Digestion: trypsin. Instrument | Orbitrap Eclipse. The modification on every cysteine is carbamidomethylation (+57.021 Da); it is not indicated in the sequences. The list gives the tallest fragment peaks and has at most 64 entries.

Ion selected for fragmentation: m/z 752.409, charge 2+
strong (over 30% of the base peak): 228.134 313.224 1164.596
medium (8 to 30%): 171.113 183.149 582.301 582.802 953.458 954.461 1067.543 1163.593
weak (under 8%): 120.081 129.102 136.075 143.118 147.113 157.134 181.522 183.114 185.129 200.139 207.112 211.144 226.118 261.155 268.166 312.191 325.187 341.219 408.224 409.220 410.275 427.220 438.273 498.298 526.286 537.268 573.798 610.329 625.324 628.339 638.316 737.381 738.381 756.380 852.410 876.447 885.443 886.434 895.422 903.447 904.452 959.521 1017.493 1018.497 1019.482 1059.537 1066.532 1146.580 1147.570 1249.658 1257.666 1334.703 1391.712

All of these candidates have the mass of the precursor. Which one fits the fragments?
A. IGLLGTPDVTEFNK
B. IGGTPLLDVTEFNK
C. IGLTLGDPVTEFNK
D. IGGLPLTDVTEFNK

It is D, IGGLPLTDVTEFNK. Matched b and y ions stand at 8 for A, 9 for B, 7 for C and 15 for D.

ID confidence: 0.99
Labelled peaks: imm F = 120.081, y(1)-H2O = 129.102, a(2) = 143.118, y(1) = 147.113, b(2) = 171.113, a(3) = 200.139, b(3) = 228.134, y(2) = 261.155, int GLP = 268.166, int PLT = 312.191, a(4) = 313.224, int GGLP = 325.187, b(4) = 341.219, y(3) = 408.224, a(5) = 410.275, int PLTD = 427.220, b(5) = 438.273, int PLTDV = 526.286, y(4) = 537.268, y(10) 2+ = 582.301, y(5) = 638.316, y(6) = 737.381, y(7) = 852.410, y(8) = 953.458, y(9) = 1066.532, y(10) = 1163.593